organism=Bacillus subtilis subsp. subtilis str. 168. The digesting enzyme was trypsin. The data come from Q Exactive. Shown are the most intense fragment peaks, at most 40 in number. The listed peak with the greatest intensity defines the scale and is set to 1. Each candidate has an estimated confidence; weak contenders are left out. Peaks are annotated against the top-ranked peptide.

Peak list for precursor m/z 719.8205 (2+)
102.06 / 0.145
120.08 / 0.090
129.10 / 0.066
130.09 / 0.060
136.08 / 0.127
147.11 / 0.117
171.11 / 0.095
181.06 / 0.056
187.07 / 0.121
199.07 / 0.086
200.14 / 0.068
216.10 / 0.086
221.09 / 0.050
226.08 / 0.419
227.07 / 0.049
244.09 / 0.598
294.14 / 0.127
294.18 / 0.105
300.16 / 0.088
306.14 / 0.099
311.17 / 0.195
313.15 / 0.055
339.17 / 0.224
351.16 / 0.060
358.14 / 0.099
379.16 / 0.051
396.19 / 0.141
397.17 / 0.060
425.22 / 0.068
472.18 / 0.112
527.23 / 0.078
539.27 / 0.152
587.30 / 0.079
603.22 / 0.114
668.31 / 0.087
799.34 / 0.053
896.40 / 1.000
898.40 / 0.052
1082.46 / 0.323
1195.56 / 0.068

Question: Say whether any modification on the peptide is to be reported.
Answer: None.

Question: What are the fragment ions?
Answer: 102.06 a1 | 120.08 immonium F | 129.10 y1-H2O | 130.09 y1-NH3 | 147.11 y1 | 171.11 internal LG | 187.07 internal GE | 216.10 a2 | 226.08 b2-H2O | 227.07 b2-NH3 | 244.09 b2 | 294.18 y2 | 300.16 internal LGE | 339.17 b3-H2O | 358.14 internal EPM | 396.19 b4-H2O | 397.17 b4-NH3 | 425.22 y3 | 472.18 internal PMEN | 539.27 y4 | 603.22 internal PMENM | 668.31 y5 | 799.34 y6 | 896.40 y7 | 1082.46 y9 | 1195.56 y10

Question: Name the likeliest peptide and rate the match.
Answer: ENLGEPMENMFK 0.99

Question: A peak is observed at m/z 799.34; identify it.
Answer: m/z 799.34: y6, the last 6 residues (MENMFK), charge 1+.

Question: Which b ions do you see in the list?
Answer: b2.